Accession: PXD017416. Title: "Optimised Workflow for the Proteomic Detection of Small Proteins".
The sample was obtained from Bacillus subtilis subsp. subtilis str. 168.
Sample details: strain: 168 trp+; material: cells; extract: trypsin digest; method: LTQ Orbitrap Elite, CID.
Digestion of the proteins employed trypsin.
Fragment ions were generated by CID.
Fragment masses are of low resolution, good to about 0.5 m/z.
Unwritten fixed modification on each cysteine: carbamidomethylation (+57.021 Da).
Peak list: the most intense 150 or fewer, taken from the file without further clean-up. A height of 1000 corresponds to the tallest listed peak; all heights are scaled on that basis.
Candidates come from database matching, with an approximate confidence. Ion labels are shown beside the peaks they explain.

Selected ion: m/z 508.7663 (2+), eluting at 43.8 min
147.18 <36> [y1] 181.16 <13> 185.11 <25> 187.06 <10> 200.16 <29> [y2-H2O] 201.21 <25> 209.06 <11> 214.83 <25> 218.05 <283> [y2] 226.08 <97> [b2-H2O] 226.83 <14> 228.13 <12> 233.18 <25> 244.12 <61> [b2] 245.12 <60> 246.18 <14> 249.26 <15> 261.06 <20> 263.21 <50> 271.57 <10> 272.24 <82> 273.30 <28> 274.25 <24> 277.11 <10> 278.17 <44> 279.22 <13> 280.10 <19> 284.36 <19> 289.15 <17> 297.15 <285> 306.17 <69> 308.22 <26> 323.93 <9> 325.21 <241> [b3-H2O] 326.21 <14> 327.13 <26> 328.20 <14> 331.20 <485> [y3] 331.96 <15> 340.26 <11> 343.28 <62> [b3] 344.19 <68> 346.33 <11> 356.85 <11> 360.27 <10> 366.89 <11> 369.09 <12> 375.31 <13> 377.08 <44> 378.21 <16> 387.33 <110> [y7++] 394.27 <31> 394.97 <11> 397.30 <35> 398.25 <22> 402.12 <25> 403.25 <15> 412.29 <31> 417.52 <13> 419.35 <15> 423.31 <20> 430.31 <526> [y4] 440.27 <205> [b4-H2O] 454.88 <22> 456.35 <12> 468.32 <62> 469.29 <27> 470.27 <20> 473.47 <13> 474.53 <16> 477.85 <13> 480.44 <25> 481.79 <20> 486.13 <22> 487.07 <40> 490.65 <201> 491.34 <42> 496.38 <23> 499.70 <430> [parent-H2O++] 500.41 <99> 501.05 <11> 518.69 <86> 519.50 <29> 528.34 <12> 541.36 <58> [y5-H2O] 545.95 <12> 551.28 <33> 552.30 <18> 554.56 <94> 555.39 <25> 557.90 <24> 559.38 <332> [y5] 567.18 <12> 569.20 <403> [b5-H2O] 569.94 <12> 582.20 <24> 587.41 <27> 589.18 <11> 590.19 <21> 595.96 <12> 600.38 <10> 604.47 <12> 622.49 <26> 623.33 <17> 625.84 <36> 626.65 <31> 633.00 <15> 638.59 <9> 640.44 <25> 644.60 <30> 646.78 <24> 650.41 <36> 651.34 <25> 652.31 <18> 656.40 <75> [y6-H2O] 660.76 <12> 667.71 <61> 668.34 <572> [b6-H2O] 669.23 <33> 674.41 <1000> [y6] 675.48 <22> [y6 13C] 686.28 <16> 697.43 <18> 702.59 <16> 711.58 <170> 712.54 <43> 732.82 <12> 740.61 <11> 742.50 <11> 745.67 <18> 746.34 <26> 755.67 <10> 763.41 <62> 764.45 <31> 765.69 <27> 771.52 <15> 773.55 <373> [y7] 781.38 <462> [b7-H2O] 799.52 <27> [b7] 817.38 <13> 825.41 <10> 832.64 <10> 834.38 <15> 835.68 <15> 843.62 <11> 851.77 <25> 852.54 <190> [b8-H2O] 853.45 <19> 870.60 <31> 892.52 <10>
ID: ENVDEVIAK
Chance of being right: 0.99
Modifications: none
Elemental formula: C43H73N11O17
Calculated monoisotopic mass: 1015.5186 Da
Error: -0.5 ppm
Matched intensity: 62%
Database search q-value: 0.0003
Species: Bacillus subtilis
Neutral mass: 1015.518 Da
Order not fixed by the main ion series: E1-N2